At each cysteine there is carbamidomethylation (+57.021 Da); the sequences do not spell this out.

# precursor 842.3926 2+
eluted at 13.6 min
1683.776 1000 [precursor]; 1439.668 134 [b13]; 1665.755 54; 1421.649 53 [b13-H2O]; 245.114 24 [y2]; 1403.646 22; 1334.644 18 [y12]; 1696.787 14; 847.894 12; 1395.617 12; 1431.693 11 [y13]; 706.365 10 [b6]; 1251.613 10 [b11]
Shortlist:
* DHPIKDTSEDITSPE - 0.90
Modifications: none; Calculated mass: 1682.7635 Da; Precursor mass error: +4.2 ppm; Explained intensity: 92%; Precursor neutral mass: 1682.771 Da; Cleavage: one end was not made by the enzyme; Stretches of unproven order: D1-H2, I4-D6, T7-I11, T12-S13, P14-E15

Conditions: The sample was sourced from Phytophthora nicotianae. The sample: material: zoospore flagella membrane fraction; time: zoospore stage; medium: V8 liquid medium, then 2% water agar for 7 days, zoospores released in water; extract: membrane-enriched (Mem-PER), SDS-PAGE gel band in-gel tryptic digest. Protease: trypsin. MS used: timsTOF Pro.